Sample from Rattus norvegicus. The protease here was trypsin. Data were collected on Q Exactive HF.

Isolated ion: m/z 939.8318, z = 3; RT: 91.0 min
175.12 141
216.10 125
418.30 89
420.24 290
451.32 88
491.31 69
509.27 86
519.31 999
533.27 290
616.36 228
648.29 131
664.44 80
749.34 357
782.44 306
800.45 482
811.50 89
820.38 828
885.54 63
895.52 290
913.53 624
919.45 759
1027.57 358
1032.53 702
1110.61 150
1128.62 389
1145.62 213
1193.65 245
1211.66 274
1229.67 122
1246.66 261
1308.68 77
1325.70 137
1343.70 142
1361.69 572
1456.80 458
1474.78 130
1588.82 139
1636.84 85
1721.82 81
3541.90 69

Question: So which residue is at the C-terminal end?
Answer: Arginine, symbol R.

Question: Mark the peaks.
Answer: 175.12 [y1 +R], 533.27 [y4 +QTE], 648.29 [y5 +D], 749.34 [y6 +T], 820.38 [y7 +A], 919.45 [y8 +V], 1032.53 [y9 +L], 1145.62 [y10 +L], 1246.66 [y11 +T], 1361.69 [y12 +D], 1474.78 [y13 +I], 1588.82 [y14 +N], 420.24 [b1 +[TMTpro]-D], 519.31 [b2 +V], 616.36 [b3 +P], 800.45 [b5 +PS], 913.53 [b6 +I], 1027.57 [b7 +N], 1128.62 [b8 +T], 1229.67 [b9 +T], 1456.80 [b11 +NI], 782.44 [b5-H2O], 895.52 [b6-H2O], 1110.61 [b8-H2O], 1211.66 [b9-H2O], 1325.70 [b10-H2O], 491.31 [a2], 885.54 [a6], 216.10 [internal NT], 509.27 [internal PPSIN]

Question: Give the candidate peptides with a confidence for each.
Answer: [TMTpro]-DVPPSINTTNIDTLLVATDQTER
ID confidence: high, 99%

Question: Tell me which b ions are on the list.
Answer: b1, b2, b3, b5, b6, b7, b8, b9 and b11.

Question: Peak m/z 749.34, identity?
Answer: Peak m/z 749.34 -> y6: the last 6 residues (TDQTER), charge 1+.

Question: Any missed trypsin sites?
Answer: Zero missed sites.

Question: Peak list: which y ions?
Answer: y1, y4, y5, y6, y7, y8, y9, y10, y11, y12, y13 and y14.